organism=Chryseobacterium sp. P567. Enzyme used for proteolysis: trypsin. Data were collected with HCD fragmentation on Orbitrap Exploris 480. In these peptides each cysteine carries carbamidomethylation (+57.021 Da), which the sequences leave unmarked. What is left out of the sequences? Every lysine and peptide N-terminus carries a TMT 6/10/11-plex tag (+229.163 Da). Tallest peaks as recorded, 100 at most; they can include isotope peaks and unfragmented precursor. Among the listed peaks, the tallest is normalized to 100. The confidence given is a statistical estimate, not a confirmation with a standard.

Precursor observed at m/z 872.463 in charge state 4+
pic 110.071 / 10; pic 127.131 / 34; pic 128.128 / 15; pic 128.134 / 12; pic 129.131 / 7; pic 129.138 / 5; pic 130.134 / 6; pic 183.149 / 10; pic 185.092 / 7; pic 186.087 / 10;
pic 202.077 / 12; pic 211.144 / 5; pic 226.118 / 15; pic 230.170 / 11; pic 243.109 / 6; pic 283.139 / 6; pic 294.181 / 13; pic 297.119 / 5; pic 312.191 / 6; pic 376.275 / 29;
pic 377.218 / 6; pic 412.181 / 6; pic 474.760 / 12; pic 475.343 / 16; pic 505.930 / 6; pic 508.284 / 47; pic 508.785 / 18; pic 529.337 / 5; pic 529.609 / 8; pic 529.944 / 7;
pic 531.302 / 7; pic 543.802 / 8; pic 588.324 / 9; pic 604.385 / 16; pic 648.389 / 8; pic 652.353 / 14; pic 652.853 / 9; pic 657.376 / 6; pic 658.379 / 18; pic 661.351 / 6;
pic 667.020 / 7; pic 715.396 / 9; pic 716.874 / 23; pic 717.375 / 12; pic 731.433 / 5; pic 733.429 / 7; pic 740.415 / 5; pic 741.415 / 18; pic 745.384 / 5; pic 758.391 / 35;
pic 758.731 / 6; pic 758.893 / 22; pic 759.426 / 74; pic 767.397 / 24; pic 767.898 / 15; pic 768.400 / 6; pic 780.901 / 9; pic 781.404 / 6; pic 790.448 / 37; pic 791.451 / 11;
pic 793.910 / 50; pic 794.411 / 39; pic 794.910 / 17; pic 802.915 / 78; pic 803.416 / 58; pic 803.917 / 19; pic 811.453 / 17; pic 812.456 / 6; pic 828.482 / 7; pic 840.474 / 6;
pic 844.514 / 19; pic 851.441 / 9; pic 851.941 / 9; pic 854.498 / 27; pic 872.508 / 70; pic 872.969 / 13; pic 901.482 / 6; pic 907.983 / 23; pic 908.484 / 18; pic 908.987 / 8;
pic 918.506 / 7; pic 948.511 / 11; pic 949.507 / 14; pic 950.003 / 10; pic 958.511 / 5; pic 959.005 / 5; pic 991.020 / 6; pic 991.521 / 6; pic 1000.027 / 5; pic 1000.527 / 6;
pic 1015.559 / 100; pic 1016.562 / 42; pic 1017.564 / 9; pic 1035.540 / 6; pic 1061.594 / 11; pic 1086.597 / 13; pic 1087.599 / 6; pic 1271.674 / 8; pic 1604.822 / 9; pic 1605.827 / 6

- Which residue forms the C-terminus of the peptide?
  It is lysine (K).

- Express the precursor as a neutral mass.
  (m/z − 1.00728) × 4 = 3485.823 Da.

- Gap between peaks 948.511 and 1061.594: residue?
  Here the gap is 113.083, a match for leucine or isoleucine (L/I) with its residue mass of 113.084.

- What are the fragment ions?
  imm. H 110.07, reporter ion 127.13, reporter ion 128.13, reporter ion 128.13, reporter ion 129.13, reporter ion 129.14, reporter ion 130.13, PI-CO internal 183.15, SP internal 185.09, QG internal 186.09, PI internal 211.14, PQ internal 226.12, intact tag 230.17, NQ internal 243.11, PQG internal 283.14, y3-NH3++ 294.18, PIT internal 312.19, y1 376.28, PQGE internal 412.18, b6++ 474.76, y2 475.34, y7++ 508.28, y7++ 13C 508.79, b7++ 531.30, y8++ 543.80, b8++ 588.32, y3 604.39, b4 648.39, b9++ 652.35, b9++ 13C 652.85, b10++ 716.87, b10++ 13C 717.38, y4 733.43, y5 790.45, y5 13C 791.45, b5 811.45, b5 13C 812.46, y6-NH3 901.48, y6 918.51, b6 948.51, b16-H2O++ 1000.03, b16-H2O++ 13C 1000.53, y7 1015.56, y7 13C 1016.56, y7 13C2 1017.56, b17-H2O++ 1035.54, b7 1061.59, y8 1086.60, y8 13C 1087.60, y11 1271.67

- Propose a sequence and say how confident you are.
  {"AAYIYHINQESSPITVAQGGAAPQGEEVK": 0.99}